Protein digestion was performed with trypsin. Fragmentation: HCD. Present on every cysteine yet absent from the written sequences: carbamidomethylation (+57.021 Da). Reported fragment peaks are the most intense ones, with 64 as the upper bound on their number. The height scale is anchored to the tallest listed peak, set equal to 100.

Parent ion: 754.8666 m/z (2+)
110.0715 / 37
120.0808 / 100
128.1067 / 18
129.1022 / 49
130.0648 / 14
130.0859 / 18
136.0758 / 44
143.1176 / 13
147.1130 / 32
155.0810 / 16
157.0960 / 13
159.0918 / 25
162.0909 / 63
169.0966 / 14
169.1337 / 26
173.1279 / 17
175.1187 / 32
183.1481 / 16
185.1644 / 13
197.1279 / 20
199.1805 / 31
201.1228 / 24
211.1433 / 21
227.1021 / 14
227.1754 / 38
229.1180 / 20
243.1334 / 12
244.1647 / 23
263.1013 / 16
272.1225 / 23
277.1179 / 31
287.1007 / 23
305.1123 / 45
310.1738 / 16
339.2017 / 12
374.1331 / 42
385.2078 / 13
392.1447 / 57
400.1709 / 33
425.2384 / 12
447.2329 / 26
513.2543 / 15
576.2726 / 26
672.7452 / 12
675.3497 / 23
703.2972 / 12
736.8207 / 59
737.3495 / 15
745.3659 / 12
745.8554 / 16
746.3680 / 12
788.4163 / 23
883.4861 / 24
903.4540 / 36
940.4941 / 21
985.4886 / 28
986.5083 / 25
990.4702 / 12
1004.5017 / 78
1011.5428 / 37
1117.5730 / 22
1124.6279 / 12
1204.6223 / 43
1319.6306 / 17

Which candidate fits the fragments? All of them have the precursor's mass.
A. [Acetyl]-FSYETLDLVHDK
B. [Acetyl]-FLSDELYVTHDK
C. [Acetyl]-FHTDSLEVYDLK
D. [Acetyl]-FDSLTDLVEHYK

D, namely [Acetyl]-FDSLTDLVEHYK.

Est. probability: 85%
Fragment matches:
m/z 147.11: y1+
m/z 310.17: y2+
m/z 447.23: y3+
m/z 576.27: y4+
m/z 675.35: y5+
m/z 788.42: y6+
m/z 903.45: y7+
m/z 1004.50: y8+
m/z 1117.57: y9+
m/z 1204.62: y10+
m/z 1319.63: y11+
m/z 305.11: b2+
m/z 392.14: b3+
m/z 129.10: y1-H2O+
m/z 130.09: y1-NH3+
m/z 986.51: y8-H2O+
m/z 287.10: b2-H2O+
m/z 374.13: b3-H2O+
m/z 703.30: b6-H2O+
m/z 162.09: a1+
m/z 277.12: a2+
m/z 745.86: parent-H2O++
m/z 746.37: parent-NH3++
m/z 173.13: internal-SL-CO
m/z 201.12: internal-SL
m/z 229.12: internal-DL
m/z 110.07: H immonium
m/z 120.08: F immonium
m/z 136.08: Y immonium